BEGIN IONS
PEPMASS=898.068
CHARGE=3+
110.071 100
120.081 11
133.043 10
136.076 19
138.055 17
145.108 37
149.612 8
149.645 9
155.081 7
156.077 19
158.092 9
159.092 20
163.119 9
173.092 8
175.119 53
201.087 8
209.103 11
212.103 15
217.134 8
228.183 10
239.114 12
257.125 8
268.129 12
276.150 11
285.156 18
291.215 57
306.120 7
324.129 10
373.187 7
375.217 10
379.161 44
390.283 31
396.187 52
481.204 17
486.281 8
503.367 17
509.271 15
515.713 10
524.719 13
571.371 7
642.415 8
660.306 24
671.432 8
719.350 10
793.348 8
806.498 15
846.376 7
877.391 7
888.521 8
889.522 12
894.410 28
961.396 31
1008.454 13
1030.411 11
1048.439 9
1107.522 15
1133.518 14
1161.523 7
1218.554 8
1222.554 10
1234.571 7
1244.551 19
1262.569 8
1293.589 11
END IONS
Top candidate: (+144.10)-ERDDGEDSLTHADVNPFQTMDR, secure
Elemental formula: C107[13C]3H170N33[15N]O43S; Monoisotopic mass: 2691.1953 Da; Share of listed intensity explained: 51%; Bond coverage: 12 of 21; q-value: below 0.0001; From protein: Myeloid leukemia factor 1 (Mlf1, Q9QWV4); Location: 56-77; Taxon: Mus musculus; Neutral mass: 2691.182 Da
Fragment ions: 175.119 = y1, 894.410 = y7, 1008.454 = y8, 1107.522 = y9, 1222.554 = y10, 1293.589 = y11, 660.306 = b4, 846.376 = b6, 961.396 = b7, 481.204 = b7^2+, 1048.439 = b8, 524.719 = b8^2+, 1161.523 = b9, 1262.569 = b10, 793.348 = b13^2+, 158.092 = y1-NH3, 877.391 = y7-NH3, 1030.411 = b8-H2O, 515.713 = b8-H2O^2+, 1244.551 = b10-H2O, 1133.518 = a9, 1234.571 = a10, 209.103 = internal-HA, 212.103 = internal-NP, 239.114 = internal-TH, 324.129 = internal-HAD, 373.187 = internal-PFQ, 110.071 = Imm-H, 120.081 = Imm-F, 145.108 = tag ion

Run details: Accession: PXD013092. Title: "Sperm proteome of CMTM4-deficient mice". Sampled organism(s): Mus musculus. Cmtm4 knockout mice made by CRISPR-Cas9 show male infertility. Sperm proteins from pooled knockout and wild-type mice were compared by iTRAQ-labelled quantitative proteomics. Conditions of this sample: material: sperm; itraq mix: Cmtm4 knockout and wild type. Proteins were cut into peptides with trypsin. Acquisition instrument: Q Exactive.